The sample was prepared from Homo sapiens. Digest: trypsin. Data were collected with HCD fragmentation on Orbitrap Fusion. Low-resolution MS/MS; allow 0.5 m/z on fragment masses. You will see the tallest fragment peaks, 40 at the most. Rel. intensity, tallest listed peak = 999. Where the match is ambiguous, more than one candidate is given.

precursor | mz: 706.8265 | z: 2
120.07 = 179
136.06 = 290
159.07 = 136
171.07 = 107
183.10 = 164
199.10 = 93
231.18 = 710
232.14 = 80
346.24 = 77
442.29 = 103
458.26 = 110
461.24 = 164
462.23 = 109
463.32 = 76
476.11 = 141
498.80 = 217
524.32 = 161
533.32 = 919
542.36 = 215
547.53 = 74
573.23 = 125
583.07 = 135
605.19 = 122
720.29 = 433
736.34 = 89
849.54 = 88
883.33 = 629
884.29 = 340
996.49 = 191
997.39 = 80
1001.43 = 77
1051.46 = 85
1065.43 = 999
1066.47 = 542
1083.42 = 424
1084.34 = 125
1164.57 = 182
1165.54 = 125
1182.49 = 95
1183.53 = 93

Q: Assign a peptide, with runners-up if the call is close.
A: M(ox)PC(cam)AEDYLSVVL, 0.98

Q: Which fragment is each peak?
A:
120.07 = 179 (a1)
136.06 = 290 (imm Y)
159.07 = 136 (none)
171.07 = 107 (none)
183.10 = 164 (none)
199.10 = 93 (none)
231.18 = 710 (y2)
232.14 = 80 (none)
346.24 = 77 (none)
442.29 = 103 (none)
458.26 = 110 (b4-18)
461.24 = 164 (none)
462.23 = 109 (none)
463.32 = 76 (none)
476.11 = 141 (b4)
498.80 = 217 (none)
524.32 = 161 (none)
533.32 = 919 (none)
542.36 = 215 (none)
547.53 = 74 (none)
573.23 = 125 (none)
583.07 = 135 (none)
605.19 = 122 (b5)
720.29 = 433 (b6)
736.34 = 89 (none)
849.54 = 88 (none)
883.33 = 629 (b7)
884.29 = 340 (b7+i)
996.49 = 191 (b8)
997.39 = 80 (b8+i)
1001.43 = 77 (none)
1051.46 = 85 (none)
1065.43 = 999 (b9-18)
1066.47 = 542 (b9-18+i)
1083.42 = 424 (b9)
1084.34 = 125 (b9+i)
1164.57 = 182 (b10-18)
1165.54 = 125 (b10-18+i)
1182.49 = 95 (b10)
1183.53 = 93 (none)

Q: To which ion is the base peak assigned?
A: Peak m/z 1065.43 -> b9-18: the first 9 residues (MPCAEDYLS), charge 1+ after loss of water.

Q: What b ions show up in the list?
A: b4, b5, b6, b7, b8, b9 and b10.

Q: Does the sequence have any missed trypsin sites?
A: Missed cleavages: none.